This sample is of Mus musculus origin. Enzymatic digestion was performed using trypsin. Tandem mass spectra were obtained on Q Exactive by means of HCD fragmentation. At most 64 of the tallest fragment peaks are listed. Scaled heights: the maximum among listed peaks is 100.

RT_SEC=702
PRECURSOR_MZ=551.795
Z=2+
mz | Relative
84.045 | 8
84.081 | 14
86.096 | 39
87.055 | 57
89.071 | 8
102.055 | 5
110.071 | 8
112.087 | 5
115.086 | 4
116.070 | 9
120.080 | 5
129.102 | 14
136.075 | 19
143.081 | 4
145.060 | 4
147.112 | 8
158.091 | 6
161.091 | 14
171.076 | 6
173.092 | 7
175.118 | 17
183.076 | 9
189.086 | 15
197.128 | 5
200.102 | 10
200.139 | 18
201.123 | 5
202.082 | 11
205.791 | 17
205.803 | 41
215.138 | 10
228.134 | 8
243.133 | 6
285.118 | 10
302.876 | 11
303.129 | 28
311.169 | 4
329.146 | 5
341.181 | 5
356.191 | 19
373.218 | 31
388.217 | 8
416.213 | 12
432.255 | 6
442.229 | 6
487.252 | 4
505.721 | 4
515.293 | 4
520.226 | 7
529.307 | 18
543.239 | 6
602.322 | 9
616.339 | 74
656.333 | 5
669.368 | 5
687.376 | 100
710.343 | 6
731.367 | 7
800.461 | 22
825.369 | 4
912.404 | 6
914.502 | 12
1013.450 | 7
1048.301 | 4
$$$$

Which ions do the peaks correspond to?
175.118: y(1) +R
373.218: y(3) +PT
529.307: y(5) +GV
616.339: y(6) +S
687.376: y(7) +A
800.461: y(8) +L
914.502: y(9) +N
189.086: b(2) +TS
303.129: b(3) +N
416.213: b(4) +L
487.252: b(5) +A
158.091: y(1)-17
356.191: y(3)-17
669.368: y(7)-18
171.076: b(2)-18
285.118: b(3)-18
161.091: a(2)
388.217: a(4)
145.060: int SG
197.128: int VP
200.139: int NL-28
202.082: int SN
228.134: int NL
341.181: int SGVP
86.096: L/I immonium
87.055: N immonium
112.087: R-17 immonium

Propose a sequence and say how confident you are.
* TSNLASGVPTR: confident

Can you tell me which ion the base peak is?
m/z 687.376 represents y(7), namely the last 7 residues (ASGVPTR), charge 1+.

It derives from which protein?
LOC100046793 protein (LOC100046793, A0A5E3), residues 74 to 84; it is shared, with other genes numbering 2.

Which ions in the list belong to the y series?
y1, y3, y5, y6, y7, y8 and y9.

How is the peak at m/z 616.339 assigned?
The peak at m/z 616.339 is the ion y(6), which here means the last 6 residues (SGVPTR), charge 1+.